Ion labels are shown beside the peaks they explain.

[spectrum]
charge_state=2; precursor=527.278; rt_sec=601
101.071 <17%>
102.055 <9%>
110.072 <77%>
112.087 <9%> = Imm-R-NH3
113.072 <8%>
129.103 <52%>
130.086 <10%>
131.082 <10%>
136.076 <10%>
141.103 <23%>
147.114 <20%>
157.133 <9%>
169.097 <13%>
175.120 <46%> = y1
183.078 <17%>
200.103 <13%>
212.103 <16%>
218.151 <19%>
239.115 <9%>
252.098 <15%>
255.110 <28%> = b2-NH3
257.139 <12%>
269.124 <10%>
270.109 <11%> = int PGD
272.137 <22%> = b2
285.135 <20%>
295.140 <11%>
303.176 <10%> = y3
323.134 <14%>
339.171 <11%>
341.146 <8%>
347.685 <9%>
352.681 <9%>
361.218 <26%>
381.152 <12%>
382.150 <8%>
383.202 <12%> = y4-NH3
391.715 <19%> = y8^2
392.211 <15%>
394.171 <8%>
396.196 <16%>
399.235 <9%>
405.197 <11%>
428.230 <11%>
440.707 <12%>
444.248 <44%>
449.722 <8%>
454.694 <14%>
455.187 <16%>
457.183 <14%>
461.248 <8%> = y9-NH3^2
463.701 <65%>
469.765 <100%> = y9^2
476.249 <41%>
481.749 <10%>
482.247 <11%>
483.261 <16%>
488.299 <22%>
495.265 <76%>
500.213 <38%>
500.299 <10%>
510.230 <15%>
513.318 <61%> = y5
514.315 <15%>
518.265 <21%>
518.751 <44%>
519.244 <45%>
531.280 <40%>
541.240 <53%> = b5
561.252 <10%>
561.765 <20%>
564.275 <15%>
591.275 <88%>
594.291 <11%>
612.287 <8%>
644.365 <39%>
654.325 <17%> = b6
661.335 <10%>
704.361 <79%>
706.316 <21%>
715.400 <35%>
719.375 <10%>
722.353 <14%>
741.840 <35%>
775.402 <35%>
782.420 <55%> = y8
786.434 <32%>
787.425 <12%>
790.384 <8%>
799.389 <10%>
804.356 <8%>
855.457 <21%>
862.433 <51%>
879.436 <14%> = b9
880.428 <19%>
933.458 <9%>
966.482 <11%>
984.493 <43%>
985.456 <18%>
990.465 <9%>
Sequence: DRPGDLPAGR
Reliability: favoured
Also possible: DRPGDIPAGR (outside chance)
I/L variants: identical fragment masses.
Observed mass: 1052.541 Da

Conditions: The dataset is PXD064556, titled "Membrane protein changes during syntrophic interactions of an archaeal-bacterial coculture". Species in the dataset: Nitratidesulfovibrio vulgaris str. Hildenborough and Methanococcus maripaludis S2. Sample details: material: whole cells; medium: CCMA medium, anaerobic, 37 °C; time: stationary phase. Digestion enzyme: trypsin. Data were collected with HCD fragmentation on Orbitrap Exploris 480.